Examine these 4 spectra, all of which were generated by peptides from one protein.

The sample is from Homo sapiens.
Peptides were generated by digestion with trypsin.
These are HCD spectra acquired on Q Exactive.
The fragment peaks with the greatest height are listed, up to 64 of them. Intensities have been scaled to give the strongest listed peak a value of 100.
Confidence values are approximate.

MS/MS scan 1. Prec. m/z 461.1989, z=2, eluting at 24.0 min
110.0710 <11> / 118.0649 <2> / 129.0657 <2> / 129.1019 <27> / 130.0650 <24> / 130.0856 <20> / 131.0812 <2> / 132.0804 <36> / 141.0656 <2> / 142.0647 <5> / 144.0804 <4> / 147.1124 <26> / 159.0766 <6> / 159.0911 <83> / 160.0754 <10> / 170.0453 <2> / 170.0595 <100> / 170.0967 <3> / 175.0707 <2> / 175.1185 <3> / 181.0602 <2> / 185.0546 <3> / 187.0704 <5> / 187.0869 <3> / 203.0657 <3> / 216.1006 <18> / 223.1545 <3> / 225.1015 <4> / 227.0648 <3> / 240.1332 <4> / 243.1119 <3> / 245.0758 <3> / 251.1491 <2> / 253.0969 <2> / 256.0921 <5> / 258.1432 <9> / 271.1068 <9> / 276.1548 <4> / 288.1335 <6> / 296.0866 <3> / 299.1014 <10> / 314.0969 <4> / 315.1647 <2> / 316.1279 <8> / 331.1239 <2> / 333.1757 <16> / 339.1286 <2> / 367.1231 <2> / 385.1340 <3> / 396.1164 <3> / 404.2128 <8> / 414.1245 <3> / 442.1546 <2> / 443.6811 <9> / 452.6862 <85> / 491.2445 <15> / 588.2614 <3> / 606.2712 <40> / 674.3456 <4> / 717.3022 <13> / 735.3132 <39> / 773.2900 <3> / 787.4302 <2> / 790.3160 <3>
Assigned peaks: 147.1124 (y1 +K), 276.1548 (y2 +E), 333.1757 (y3 +G), 404.2128 (y4 +A), 491.2445 (y5 +S), 606.2712 (y6 +D), 735.3132 (y7 +E), 316.1279 (b2 +WE), 129.1019 (y1-18), 130.0856 (y1-17), 258.1432 (y2-18), 315.1647 (y3-18), 588.2614 (y6-18), 717.3022 (y7-18), 288.1335 (a2), 452.6862 (precursor-17(2+)), 129.0657 (internal AG), 131.0812 (internal SA-28), 141.0656 (internal SA-18), 159.0766 (internal SA), 175.0707 (internal DS-28), 185.0546 (internal DS-18), 187.0704 (internal GE), 203.0657 (internal DS), 227.0648 (internal ED-18), 245.0758 (internal ED), 331.1239 (internal DSAG), 159.0911 (W immonium)
Top candidate: WEDSAGEK
Estimated confidence: very high, 99%
Other possibilities: n/a

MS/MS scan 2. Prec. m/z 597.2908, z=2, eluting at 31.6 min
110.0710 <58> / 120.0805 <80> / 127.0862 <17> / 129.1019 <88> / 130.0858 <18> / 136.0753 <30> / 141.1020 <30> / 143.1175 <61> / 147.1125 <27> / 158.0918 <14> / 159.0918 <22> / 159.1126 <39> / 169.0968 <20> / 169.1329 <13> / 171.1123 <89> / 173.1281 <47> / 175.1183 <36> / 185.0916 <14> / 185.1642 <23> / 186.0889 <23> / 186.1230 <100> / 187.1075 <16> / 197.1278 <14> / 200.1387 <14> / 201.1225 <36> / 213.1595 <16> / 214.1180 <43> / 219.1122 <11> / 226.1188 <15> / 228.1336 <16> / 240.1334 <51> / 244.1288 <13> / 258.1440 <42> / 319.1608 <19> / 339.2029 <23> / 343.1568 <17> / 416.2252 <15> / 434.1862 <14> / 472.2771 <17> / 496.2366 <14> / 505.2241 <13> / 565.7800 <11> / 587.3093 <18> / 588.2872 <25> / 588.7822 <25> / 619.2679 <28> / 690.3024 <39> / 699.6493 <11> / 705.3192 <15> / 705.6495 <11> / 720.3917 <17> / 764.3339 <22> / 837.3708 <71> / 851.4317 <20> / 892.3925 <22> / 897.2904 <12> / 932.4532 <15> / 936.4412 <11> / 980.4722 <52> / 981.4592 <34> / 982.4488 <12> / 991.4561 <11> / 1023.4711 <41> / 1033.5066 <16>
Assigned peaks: 319.1608 (y3 +KGD), 434.1862 (y4 +D), 505.2241 (y5 +A), 619.2679 (y6 +N), 690.3024 (y7 +A), 837.3708 (y8 +F), 936.4412 (y9 +V), 1023.4711 (y10 +S), 171.1123 (b2 +VA), 258.1440 (b3 +S), 240.1334 (b3-18), 339.2029 (b4-18), 143.1175 (a2), 588.2872 (precursor-18(2+)), 588.7822 (precursor-17(2+)), 120.0805 (F immonium)
Top candidate: VASVFANADKGD
Estimated confidence: very high, 99%
Other possibilities: n/a

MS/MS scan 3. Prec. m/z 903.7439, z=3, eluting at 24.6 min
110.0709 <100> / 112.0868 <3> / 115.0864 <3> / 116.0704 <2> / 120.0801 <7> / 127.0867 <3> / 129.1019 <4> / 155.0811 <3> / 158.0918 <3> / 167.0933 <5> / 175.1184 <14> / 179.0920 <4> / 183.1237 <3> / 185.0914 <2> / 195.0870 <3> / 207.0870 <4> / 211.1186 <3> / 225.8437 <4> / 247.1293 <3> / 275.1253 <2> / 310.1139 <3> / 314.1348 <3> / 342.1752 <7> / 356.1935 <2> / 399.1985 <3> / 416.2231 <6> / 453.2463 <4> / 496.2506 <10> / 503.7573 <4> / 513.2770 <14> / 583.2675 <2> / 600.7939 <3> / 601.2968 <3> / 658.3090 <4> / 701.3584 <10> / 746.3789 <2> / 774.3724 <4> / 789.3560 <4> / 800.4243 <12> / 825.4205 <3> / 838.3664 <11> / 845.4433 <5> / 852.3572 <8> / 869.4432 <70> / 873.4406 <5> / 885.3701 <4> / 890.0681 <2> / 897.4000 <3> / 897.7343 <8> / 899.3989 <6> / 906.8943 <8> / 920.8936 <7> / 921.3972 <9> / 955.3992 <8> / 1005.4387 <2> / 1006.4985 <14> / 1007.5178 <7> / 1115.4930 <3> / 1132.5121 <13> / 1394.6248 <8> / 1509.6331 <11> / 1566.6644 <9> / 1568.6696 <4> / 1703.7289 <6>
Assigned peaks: 175.1184 (y1 +R), 701.3584 (y7), 800.4243 (y8 +V), 869.4432 (y9 +S[Dehydrated]), 1006.4985 (y10 +H), 503.7573 (y10(2+)), 600.7939 (y12(2+) +GH), 658.3090 (y13(2+) +D), 789.3560 (y15(2+) +FD), 416.2231 (b4), 513.2770 (b5 +P), 774.3724 (b8 +SSS), 873.4406 (b9 +V), 1132.5121 (b12 +SGD), 1394.6248 (b14 +FD), 1509.6331 (b15 +D), 1566.6644 (b16 +G), 1703.7289 (b17 +H), 852.3572 (b17(2+)), 920.8936 (b18(2+) +H), 955.3992 (b19(2+) +S[Dehydrated]), 158.0918 (y1-17), 342.1752 (y3-17), 838.3664 (y16-17(2+)), 211.1186 (b2-17), 399.1985 (b4-17), 496.2506 (b5-17), 1115.4930 (b12-17), 746.3789 (a8), 845.4433 (a9), 897.7343 (precursor-18(3+)), 127.0867 (internal PG-28), 155.0811 (internal PG), 167.0933 (internal GH-28), 179.0920 (internal HS[Dehydrated]-28), 185.0914 (internal SP), 195.0870 (internal GH), 207.0870 (internal HS[Dehydrated]), 247.1293 (internal HH-28), 275.1253 (internal HH), 310.1139 (internal DGH), 110.0709 (H immonium), 112.0868 (R-17 immonium), 120.0801 (F immonium), 601.2968 (y12(2+) M+1), 921.3972 (b18(2+) M+1)
Top candidate: RATSPSSSVSGDFDDGHHS[Dehydrated]VSTPGPSR
Estimated confidence: high, 90%
Other possibilities: n/a

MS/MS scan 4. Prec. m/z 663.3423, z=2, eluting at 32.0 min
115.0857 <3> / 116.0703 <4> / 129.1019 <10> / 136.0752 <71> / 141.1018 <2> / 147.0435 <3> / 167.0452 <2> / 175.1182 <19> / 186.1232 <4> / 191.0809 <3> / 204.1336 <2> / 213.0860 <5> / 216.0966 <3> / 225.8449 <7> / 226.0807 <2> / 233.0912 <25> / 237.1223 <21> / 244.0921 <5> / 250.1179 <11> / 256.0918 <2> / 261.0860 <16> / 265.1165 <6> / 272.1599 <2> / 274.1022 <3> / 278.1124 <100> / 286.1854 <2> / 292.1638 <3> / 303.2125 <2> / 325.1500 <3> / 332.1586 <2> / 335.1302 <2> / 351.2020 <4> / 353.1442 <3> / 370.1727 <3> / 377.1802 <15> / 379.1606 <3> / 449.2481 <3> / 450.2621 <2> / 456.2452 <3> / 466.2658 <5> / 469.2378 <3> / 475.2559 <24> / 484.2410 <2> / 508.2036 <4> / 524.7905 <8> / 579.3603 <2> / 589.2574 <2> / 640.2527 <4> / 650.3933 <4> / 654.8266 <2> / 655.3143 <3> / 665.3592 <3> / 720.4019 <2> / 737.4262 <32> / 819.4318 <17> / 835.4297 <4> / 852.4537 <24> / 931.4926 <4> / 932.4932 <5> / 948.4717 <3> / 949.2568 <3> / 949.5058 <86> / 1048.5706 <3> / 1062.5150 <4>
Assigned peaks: 175.1182 (y1 +R), 303.2125 (y2 +K), 579.3603 (y4 +IY), 650.3933 (y5 +A), 737.4262 (y6 +S), 852.4537 (y7 +N[Deamidated]), 949.5058 (y8 +P), 475.2559 (y8(2+)), 1048.5706 (y9 +V), 524.7905 (y9(2+)), 278.1124 (b2 +YN), 377.1802 (b3 +V), 589.2574 (b5 +PN[Deamidated]), 286.1854 (y2-17), 449.2481 (y3-17), 720.4019 (y6-17), 835.4297 (y7-17), 931.4926 (y8-18), 261.0860 (b2-17), 250.1179 (a2), 654.8266 (precursor-17(2+)), 213.0860 (internal PN[Deamidated]), 256.0918 (internal N[Deamidated]SA-18), 272.1599 (internal SAI), 274.1022 (internal N[Deamidated]SA), 292.1638 (internal YK), 484.2410 (internal PN[Deamidated]SAI), 136.0752 (Y immonium)
Top candidate: YNVPN[Deamidated]SAIYKR
Estimated confidence: very high, 99%
Other possibilities: n/a

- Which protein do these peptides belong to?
  Protein polybromo-1 (PBRM1, Q86U86).